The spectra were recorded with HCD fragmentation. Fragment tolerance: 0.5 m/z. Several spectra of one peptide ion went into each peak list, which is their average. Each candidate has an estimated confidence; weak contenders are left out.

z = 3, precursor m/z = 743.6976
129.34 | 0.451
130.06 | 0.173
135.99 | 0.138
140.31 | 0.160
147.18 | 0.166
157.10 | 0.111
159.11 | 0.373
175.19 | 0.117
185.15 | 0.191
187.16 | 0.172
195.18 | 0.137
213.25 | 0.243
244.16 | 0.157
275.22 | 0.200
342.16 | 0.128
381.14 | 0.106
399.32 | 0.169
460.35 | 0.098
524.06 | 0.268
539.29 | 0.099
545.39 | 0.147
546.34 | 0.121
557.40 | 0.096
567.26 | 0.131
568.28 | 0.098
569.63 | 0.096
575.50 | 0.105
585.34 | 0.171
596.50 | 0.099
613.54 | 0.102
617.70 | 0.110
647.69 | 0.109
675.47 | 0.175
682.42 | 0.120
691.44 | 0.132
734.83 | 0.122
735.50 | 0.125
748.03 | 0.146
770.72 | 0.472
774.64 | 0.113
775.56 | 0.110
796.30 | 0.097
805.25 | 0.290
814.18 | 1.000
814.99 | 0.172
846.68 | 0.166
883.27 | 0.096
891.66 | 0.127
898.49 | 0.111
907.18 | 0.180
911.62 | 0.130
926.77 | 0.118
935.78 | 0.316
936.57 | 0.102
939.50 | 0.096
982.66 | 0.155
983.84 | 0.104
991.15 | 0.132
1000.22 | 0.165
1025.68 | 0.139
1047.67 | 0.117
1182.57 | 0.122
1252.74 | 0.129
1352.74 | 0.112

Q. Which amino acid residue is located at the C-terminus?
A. Lysine (K).

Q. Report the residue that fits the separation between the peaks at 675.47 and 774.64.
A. It works out to 99.17, which fits valine (V) (residue mass 99.07).

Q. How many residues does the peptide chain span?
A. The peptide is 20 residues long.

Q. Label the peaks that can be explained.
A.
129.34: y1-H2O+
130.06: y1-NH3+
147.18: y1+
159.11: Imm-W
275.22: y2+
342.16: b3-H2O+
585.34: b5-H2O+
675.47: y6+
691.44: y12++
770.72: y14++
774.64: y7+
814.18: y15++
907.18: y16++
911.62: y8+
935.78: y17++
1000.22: y18++
1025.68: y9+
1252.74: y11+

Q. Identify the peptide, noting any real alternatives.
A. ETEGWSGTENLNHVSEAIKK - 99%

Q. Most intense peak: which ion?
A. Assignment for m/z 814.18: y15++, i.e. the last 15 residues (SGTENLNHVSEAIKK), charge 2+.

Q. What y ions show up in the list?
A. y1, y2, y6, y7, y8, y9, y11, y12, y14, y15, y16, y17 and y18.

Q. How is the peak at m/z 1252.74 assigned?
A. At m/z 1252.74: y11+, corresponding to the last 11 residues (NLNHVSEAIKK), charge 1+.